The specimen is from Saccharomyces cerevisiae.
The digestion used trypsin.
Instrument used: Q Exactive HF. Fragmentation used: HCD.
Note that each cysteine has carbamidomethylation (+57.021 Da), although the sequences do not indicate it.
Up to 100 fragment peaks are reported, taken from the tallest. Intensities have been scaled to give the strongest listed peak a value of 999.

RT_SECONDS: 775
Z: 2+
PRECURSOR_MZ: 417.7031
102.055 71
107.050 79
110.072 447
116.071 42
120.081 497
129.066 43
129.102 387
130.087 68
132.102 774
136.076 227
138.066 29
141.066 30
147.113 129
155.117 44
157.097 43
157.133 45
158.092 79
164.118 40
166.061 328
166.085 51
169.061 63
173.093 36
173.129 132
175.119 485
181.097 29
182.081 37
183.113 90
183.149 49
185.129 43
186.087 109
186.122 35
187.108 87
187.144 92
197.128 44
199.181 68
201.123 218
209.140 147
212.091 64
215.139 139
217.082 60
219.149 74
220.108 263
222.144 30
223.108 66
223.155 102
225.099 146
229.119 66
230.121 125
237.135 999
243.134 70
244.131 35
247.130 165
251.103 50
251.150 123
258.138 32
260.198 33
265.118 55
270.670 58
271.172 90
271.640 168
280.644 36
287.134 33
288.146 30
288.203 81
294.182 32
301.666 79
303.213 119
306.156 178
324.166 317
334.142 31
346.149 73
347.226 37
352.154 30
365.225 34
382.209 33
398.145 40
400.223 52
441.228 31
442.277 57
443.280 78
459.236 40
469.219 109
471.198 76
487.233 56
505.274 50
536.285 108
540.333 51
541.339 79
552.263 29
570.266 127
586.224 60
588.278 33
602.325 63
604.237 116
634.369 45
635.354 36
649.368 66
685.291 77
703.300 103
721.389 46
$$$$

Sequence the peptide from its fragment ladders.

Given a precursor m/z of 417.7031 and a charge of 2+, the neutral mass equals 833.392 Da.

Reading the b ions from the N-terminus, with a proton (1.007) as the start:
b2 237.135: +236.128 = a gap that may be H + V (this step gives no order)
b3 324.166: +87.031 = S
b4 487.233: +163.067 = Y
b5 588.278: +101.045 = T
b6 703.300: +115.022 = D
Difference between MH+ less water and the last b ion: 113.09 = L/I

From these steps alone: (236.128 Da)SYTDL. Leu and Ile weigh the same, so both are written L.

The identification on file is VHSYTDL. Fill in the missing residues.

236.128: VH, 236.127 by calculation
Whole peptide: calculated 833.392 Da, measured 833.392.

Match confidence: highly likely
Annotated peaks: 110.072 is immonium H; 132.102 is y1; 136.076 is immonium Y; 209.140 is a2; 229.119 is y2-18; 237.135 is b2; 247.130 is y2; 306.156 is b3-18; 324.166 is b3; 352.154 is b6^2; 459.236 is a4; 469.219 is b4-18; 487.233 is b4; 570.266 is b5-18; 588.278 is b5; 685.291 is b6-18; 703.300 is b6